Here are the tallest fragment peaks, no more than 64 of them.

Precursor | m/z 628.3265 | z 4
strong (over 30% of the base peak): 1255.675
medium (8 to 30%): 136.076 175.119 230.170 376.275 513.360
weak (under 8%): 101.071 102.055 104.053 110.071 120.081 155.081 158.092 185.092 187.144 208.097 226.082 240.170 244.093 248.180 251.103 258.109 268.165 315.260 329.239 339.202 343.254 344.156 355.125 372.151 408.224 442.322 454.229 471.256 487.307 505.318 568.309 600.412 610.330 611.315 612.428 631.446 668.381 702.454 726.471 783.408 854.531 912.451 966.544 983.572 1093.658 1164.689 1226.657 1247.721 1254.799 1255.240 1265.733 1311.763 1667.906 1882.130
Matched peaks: 376.275: y1+ +K[TMT6plex] | 505.318: y2+ +E | 668.381: y3+ +Y | 783.408: y4+ +D | 912.451: y5+ +E | 329.239: b1+ +[TMT6plex]-V | 442.322: b2+ +L | 513.360: b3+ +A | 612.428: b4+ +V | 726.471: b5+ +N | 854.531: b6+ +Q | 983.572: b7+ +E | 1226.657: b9+ +NE | 487.307: y2-H2O+ | 966.544: b7-NH3+ | 372.151: internal NQE | 101.071: immonium Q | 102.055: immonium E | 104.053: immonium M | 136.076: immonium Y | 230.170: intact tag
Best candidate: [TMT6plex]-VLAVNQENEQLMEDYEK[TMT6plex] [0.99]
Calculated monoisotopic mass: 2509.2776 Da | Precursor error: -0.3 ppm | Intensity explained: 31% | Bond coverage: 13 of 16 | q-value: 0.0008 | Residues whose order the peaks leave open: N8-E9, Q10-M12

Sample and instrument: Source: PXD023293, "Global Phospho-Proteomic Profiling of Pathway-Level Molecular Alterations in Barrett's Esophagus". Derived from Homo sapiens. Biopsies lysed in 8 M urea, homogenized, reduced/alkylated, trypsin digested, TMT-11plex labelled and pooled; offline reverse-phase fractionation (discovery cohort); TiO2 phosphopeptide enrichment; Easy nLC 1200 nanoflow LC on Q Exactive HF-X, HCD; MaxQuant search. Conditions of this sample: material: esophageal biopsy; multiplexed: Barrett's esophagus, paired adjacent normal and non-Barrett's control biopsies. Digest: trypsin. MS/MS acquired on Q Exactive HF-X. Peaks come from MaxQuant's processed lists, in which most multiply charged fragments are given as 1+.